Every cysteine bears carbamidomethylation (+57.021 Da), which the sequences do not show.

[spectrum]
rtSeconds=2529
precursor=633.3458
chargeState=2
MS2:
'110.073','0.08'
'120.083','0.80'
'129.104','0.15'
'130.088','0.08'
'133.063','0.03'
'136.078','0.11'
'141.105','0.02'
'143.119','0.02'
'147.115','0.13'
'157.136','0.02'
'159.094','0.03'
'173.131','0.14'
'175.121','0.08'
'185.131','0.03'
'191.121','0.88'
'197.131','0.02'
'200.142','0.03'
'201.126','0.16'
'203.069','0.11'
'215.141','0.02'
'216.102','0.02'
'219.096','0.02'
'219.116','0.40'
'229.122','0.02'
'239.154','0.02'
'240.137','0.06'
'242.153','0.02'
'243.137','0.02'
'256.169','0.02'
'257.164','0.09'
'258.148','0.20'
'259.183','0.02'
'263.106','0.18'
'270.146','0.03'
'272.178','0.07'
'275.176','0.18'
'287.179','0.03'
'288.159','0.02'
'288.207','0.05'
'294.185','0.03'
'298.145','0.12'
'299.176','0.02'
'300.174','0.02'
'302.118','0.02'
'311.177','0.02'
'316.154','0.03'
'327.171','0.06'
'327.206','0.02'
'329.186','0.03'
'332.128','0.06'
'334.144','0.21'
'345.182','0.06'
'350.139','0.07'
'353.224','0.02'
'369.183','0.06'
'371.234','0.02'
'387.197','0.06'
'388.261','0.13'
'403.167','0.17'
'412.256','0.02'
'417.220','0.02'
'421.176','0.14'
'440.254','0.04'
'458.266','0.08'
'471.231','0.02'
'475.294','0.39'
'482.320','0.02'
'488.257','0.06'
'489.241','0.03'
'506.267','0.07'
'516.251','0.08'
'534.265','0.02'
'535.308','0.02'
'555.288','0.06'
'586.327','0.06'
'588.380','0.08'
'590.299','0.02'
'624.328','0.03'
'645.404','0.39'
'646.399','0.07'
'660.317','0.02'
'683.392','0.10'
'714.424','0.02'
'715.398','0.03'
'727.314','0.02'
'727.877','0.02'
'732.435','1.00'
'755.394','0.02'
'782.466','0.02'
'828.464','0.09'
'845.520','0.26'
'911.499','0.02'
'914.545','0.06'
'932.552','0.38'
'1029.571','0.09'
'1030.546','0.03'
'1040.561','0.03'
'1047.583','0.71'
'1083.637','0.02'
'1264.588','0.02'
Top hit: AFDSLSGISLQK, 0.99
Mods: none
Explained intensity: 80%
Bonds covered: 10 of 11
Peak labels: 120.083 (imm. F), 129.104 (y1-H2O), 130.088 (y1-NH3), 147.115 (y1), 173.131 (int. SL-CO), 191.121 (a2), 201.126 (int. SL), 203.069 (int. DS), 219.116 (b2), 242.153 (int. LQ), 257.164 (y2-H2O), 258.148 (y2-NH3), 263.106 (int. FD), 275.176 (y2), 288.159 (int. SLS), 298.145 (int. DSL-H2O), 311.177 (int. SLQ-H2O), 316.154 (int. DSL), 329.186 (int. SLQ), 332.128 (int. FDS-H2O), 334.144 (b3), 345.182 (int. SLSG), 350.139 (int. FDS), 371.234 (y3-NH3), 388.261 (y3), 403.167 (b4-H2O), 421.176 (b4), 458.266 (y4-NH3), 475.294 (y4), 506.267 (a5), 516.251 (b5-H2O), 534.265 (b5), 588.380 (y5), 645.404 (y6), 714.424 (y7-H2O), 732.435 (y7), 845.520 (y8), 914.545 (y9-H2O), 932.552 (y9), 1029.571 (y10-H2O), 1047.583 (y10)

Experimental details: Species sampled: Homo sapiens. Fragmentation | HCD.